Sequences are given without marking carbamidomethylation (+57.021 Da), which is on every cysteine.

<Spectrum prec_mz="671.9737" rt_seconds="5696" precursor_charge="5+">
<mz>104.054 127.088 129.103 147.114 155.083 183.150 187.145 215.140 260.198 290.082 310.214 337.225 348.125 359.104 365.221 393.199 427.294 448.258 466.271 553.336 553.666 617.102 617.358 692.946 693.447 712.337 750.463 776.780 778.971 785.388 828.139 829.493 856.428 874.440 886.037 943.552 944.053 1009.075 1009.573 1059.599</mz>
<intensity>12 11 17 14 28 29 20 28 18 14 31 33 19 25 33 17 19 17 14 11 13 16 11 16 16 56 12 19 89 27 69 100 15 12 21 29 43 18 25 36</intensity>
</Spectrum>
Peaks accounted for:
147.114: y1
260.198: y2
692.946: y12++
750.463: y13++
778.971: y14++
829.493: y15++
553.336: y15+++
886.037: y16++
943.552: y17++
1009.075: y18++
1059.599: y19++
776.780: y21+++
828.139: y23+++
215.140: b2
427.294: b4
874.440: b8
129.103: y1-H2O
310.214: b3-H2O
785.388: b7-H2O
856.428: b8-H2O
187.145: a2
127.088: int PG-CO
155.083: int PG
290.082: int CE
348.125: int TMD
365.221: int PGPI
466.271: int PGPIT
104.054: immonium M
553.666: y15+++ iso1
693.447: y12++ iso1
944.053: y17++ iso1
1009.573: y18++ iso1
Call: LTLVCESAPGPITMDLTGDLEALKKETIVLK
Posterior probability: 90%
Precursor error: +8.7 ppm
Bond coverage: 14 of 30
Protein's organism: Homo sapiens
Precursor neutral mass: 3354.832 Da
Order taken from the database: L1-T2, L3-V4, C5-A8, P9-G10, P11-I12, L20-V29

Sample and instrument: Sample: Homo sapiens. Conditions of this sample: extract: whole proteome; method: triplex SILAC (light/medium/heavy), basic reversed-phase fractionation, Q Exactive; silac mix: light DMSO, medium lenalidomide 1 uM, heavy lenalidomide 10 uM; fraction: 21. Proteins were proteolysed with trypsin. The spectra were recorded with HCD fragmentation.